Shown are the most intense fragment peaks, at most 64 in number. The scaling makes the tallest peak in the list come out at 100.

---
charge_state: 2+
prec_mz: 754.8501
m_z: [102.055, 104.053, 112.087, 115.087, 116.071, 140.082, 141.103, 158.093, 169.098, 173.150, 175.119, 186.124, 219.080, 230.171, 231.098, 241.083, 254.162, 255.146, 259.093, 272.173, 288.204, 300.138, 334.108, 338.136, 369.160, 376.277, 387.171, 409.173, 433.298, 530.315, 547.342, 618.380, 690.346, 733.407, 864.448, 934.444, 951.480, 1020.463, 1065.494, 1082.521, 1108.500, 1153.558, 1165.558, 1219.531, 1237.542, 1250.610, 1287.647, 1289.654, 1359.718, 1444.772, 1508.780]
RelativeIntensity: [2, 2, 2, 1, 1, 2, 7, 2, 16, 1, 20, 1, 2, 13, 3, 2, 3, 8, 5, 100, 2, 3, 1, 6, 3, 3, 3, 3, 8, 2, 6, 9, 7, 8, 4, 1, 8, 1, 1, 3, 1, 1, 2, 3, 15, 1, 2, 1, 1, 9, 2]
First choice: EEPAMSMDANGK(tmt) (0.99)
Theoretical neutral mass: 1507.6850 Da | Cleavages seen: 10 of 11 | Protein match: Coatomer subunit beta' (COPB2, P35606) | Position in protein: 302-313 | Taxon: Homo sapiens | Measured neutral mass: 1507.686 Da
Fragment matches: [(102.055, "a(1)"), (104.053, "immonium M"), (230.171, "cleaved tag"), (231.098, "a(2)"), (241.083, "b(2)-H2O"), (259.093, "b(2)"), (300.138, "int(PAM)"), (334.108, "int(SMD)"), (338.136, "b(3)-H2O"), (376.277, "y(1)"), (387.171, "int(PAMS)"), (409.173, "b(4)-H2O"), (433.298, "y(2)"), (530.315, "y(3)-NH3"), (547.342, "y(3)"), (618.380, "y(4)"), (733.407, "y(5)"), (864.448, "y(6)"), (934.444, "y(7)-NH3"), (951.480, "y(7)"), (1065.494, "y(8)-NH3"), (1082.521, "y(8)"), (1153.558, "y(9)"), (1250.610, "y(10)")]

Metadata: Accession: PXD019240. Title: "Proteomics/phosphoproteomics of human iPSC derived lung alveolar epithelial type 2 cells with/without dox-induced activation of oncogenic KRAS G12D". Biological source: Homo sapiens. Conditions of this sample: strain: iPSC line with NKX2-1 GFP and SFTPC tdTomato reporters; material: iPSC-derived alveolar epithelial type 2 cells; genotype: doxycycline-inducible KRAS G12D in AAVS1; extract: whole proteome; tmt mix: doxycycline vs vehicle. The proteins were cleaved with trypsin. Data acquired on Q Exactive HF-X. Peaks come from MaxQuant's processed lists, in which most multiply charged fragments are given as 1+.